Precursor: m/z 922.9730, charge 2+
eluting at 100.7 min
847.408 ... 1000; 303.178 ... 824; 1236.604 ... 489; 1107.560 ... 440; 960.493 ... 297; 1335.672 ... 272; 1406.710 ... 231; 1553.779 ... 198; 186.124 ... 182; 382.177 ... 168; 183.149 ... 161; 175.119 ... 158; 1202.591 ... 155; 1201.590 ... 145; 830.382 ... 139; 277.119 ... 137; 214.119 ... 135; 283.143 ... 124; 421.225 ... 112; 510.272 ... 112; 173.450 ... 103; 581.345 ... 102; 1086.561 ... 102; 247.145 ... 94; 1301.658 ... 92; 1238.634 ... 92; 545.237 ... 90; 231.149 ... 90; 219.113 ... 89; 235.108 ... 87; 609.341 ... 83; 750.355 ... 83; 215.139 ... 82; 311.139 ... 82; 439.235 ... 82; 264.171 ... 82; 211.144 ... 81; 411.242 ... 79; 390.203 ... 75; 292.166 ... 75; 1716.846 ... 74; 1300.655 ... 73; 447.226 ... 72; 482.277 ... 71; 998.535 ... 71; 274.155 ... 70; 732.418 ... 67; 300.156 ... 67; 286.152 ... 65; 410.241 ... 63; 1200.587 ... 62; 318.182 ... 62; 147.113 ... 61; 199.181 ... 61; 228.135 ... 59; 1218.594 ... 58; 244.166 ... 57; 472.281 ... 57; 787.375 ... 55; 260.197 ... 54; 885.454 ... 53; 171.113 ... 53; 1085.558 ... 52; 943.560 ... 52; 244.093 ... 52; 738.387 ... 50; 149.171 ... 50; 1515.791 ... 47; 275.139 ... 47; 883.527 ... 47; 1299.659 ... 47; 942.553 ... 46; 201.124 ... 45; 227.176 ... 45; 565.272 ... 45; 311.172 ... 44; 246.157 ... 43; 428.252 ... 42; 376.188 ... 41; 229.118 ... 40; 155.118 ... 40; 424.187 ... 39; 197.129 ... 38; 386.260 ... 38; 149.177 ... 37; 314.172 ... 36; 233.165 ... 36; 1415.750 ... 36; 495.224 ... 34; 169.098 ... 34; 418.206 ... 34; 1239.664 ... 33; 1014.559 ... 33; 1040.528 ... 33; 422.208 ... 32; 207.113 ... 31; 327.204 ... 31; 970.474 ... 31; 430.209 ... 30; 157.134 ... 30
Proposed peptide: KYFAVEFLPGQFDQR (secure)
PTMs: none; Elemental formula: C88H125N21O23; Calculated mass: 1843.9257 Da; Share of listed intensity explained: 69%; Bonds covered: 13 of 14; Protein: Phosphoribosylformylglycinamidine synthase (purL, D5RA32); Protein positions: 84-98; Precursor neutral mass: 1843.931 Da
Peak identities:
847.408  y7
303.178  y2
1236.604  y10
1107.560  y9
960.493  y8
1335.672  y11
1406.710  y12
1553.779  y13
382.177  internal-YFA
183.149  internal-LP-CO
175.119  y1
830.382  y7-NH3
277.119  internal-EF
283.143  internal-PGQ
421.225  b3-H2O
510.272  b4
581.345  a5
545.237  internal-PGQFD
219.113  internal-FA
609.341  b5
750.355  y6
311.139  internal-YF
439.235  b3
264.171  a2
211.144  internal-LP
411.242  a3
390.203  internal-EFL
292.166  b2
1716.846  y14
447.226  internal-FAVE
482.277  a4
998.535  b8
274.155  b2-H2O
300.156  internal-AVE
286.152  y2-NH3
318.182  internal-FAV
1218.594  y10-H2O
885.454  b7
171.113  internal-AV
244.093  internal-DQ
738.387  b6
275.139  b2-NH3
201.124  internal-VE-CO
565.272  y4
376.188  internal-VEF
229.118  internal-VE
418.206  y3
422.208  b3-NH3
430.209  internal-PGQF

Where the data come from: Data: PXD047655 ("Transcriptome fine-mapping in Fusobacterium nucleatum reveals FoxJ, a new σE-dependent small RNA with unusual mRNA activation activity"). The sample was taken from Fusobacterium nucleatum subsp. nucleatum ATCC 23726. Sample details: strain: ATCC 23726; material: cells; genome: NZ_CP028109.1. Digestion: trypsin. Peptides were fragmented with HCD and the spectra were recorded on Orbitrap Fusion.